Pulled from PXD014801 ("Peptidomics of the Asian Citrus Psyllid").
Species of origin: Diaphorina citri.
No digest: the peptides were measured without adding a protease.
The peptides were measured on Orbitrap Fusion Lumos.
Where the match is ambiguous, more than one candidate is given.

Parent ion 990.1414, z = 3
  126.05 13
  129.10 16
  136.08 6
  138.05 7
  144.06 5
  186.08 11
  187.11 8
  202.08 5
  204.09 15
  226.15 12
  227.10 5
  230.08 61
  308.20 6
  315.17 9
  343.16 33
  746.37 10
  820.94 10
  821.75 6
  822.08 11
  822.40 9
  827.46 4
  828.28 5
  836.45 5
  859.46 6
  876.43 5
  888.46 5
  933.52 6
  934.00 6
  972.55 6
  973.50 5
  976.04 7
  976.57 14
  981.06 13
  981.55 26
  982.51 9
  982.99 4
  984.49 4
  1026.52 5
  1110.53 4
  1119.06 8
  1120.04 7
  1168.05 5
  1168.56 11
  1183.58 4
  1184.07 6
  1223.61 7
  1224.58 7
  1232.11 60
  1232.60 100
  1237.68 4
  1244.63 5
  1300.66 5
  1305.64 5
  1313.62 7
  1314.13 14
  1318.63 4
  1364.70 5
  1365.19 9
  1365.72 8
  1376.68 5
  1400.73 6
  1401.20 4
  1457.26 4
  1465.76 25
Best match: DNLYPEGEFERPEYPEFQKAERPK 60%
Measured neutral mass: 2967.402 Da
Marked peaks:
y1-H2O 129.10
Imm-Y 136.08
a2 202.08
y2-H2O 226.15
b2 230.08
a3 315.17
b3 343.16
y18-NH3++ 1110.53
y18++ 1119.06
y19++ 1183.58
y20-NH3++ 1223.61
y20++ 1232.11
y20++ isotope 1232.60
y21++ 1313.62
y21++ isotope 1314.13